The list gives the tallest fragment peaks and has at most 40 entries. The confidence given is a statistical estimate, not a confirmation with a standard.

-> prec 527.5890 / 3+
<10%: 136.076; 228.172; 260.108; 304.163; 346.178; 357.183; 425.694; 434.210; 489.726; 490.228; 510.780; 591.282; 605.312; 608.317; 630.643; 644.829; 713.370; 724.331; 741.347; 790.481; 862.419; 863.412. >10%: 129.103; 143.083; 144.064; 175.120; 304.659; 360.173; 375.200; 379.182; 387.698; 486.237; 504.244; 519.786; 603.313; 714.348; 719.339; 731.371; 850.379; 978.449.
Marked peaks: y1 +R at 175.120, y2 +E at 304.163, y3 +A at 375.200, y4 +E at 504.244, y5 +V at 603.313, y6 +Q at 731.371, y7 +M at 862.419, y12(2+) at 741.347, b2 +VK at 228.172, b5 +ESM[+15.9949] at 591.282, b6 +Q at 719.339, b6(2+) at 360.173, b7 +M at 850.379, b7(2+) at 425.694, b8 +Q at 978.449, b8(2+) at 489.726, y4-H2O at 486.237, y6-H2O at 713.370, y6-NH3 at 714.348, y6-H2O(2+) at 357.183, QM internal at 260.108
Peptide call: VKESM[+15.9949]QMQVEAER - 99%
Modifications: oxidation on M5 | Matched intensity: 72% | Backbone bonds with an ion: 10 of 12 | Protein match: Stomatin-like protein 2, mitochondrial (STOML2, Q9UJZ1) | Taxon: Homo sapiens | Observed mass: 1579.745 Da | Order not shown by the fragments: E3-M5

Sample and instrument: Species: Homo sapiens. The proteins underwent trypsin digestion. Fragmentation technique: HCD.